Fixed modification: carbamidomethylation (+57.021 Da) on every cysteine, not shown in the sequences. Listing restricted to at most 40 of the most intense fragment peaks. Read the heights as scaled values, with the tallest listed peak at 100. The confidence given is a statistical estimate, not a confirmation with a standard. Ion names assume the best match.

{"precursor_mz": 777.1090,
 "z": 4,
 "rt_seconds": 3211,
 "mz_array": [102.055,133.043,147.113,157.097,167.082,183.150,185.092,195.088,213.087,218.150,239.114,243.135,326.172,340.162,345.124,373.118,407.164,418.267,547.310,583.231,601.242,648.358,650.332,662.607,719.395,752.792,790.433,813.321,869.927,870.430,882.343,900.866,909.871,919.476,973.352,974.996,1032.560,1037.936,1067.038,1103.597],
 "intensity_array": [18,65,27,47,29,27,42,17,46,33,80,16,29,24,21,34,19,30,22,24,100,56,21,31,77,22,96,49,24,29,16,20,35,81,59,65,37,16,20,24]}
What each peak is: 147.113 is y1; 218.150 is y2; 418.267 is y4; 547.310 is y5; 648.358 is y6; 719.395 is y7; 790.433 is y8; 919.476 is y9; 1032.560 is y10; 1103.597 is y11; 869.927 is y17^2; 974.996 is y19^2; 1067.038 is y21^2; 239.114 is b2; 340.162 is b3; 601.242 is b5; 813.321 is b7; 407.164 is b7^2; 973.352 is b8; 752.792 is b13^2; 909.871 is b16^2; 583.231 is b5-H2O; 900.866 is b16-H2O^2; 157.097 is int PS-CO; 167.082 is int PS-H2O; 185.092 is int PS; 213.087 is int PD; 243.135 is int LE; 345.124 is int CPS; 373.118 is int CPD; 102.055 is immonium E; 133.043 is immonium C(cam); 870.430 is y17^2 iso1
Best match: THTTCPDCPSPIDLSNPSALEAATESLAK with a sodium ion in place of a proton (+21.982 Da); the site is not settled, 90%
From protein: Fetuin-B (Fetub, Q9QXC1)
Residues: 150-178
Measured neutral mass: 3104.407 Da

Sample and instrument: The sample was prepared from Mus musculus. Conditions of this sample: material: blood plasma. Protease for the digest: trypsin. How were the ions fragmented? By HCD.